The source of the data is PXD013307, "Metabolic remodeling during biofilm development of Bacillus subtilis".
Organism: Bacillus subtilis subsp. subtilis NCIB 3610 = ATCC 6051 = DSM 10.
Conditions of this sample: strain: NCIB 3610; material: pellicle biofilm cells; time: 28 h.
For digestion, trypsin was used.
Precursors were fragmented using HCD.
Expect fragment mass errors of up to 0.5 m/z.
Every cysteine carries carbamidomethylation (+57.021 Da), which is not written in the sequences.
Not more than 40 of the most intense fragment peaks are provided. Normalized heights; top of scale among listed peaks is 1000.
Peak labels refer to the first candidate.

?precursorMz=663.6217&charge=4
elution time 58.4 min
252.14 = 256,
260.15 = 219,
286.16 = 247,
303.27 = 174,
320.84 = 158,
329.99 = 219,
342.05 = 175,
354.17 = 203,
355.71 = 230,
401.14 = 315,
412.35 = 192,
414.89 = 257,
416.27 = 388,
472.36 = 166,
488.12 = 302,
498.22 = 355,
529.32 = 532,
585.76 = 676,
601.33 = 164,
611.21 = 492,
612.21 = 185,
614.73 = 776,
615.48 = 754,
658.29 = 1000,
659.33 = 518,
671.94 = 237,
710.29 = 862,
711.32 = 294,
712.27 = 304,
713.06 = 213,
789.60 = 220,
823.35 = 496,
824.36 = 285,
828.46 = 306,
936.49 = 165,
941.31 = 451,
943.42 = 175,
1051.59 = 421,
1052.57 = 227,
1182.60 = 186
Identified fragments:
b2 or y2-17: 286.16
y2: 303.27
y5^2+: 329.99
b6^2+: 355.71
b7^2+: 412.35
y7^2+: 414.89
y3: 416.27
y8^2+: 472.36
b4: 498.22
y4: 529.32
b5: 611.21
b5 isotope: 612.21
y11^2+: 614.73
y5: 658.29
y5 isotope: 659.33
b6: 710.29
b6 isotope: 711.32
b12^2+: 712.27
b14^2+ or y21^3+: 789.60
b7: 823.35
b7 isotope: 824.36
y7: 828.46
b8: 936.49
b17^2+: 941.31
y8: 943.42
b9: 1051.59
b9 isotope: 1052.57
b10: 1182.60
Assignment: ERPDLVLLDMKIPGMDGIEILKR, almost certain, 99%
Chemical formula: C117H203N31O34S2 | Mass error: +1.0 ppm | Share of listed intensity explained: 73% | Cleavages seen: 15 of 22 | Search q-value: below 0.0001 | From protein: Sporulation initiation phosphotransferase F (spo0F, P06628) | Location: 46-68 | Neutral mass: 2650.458 Da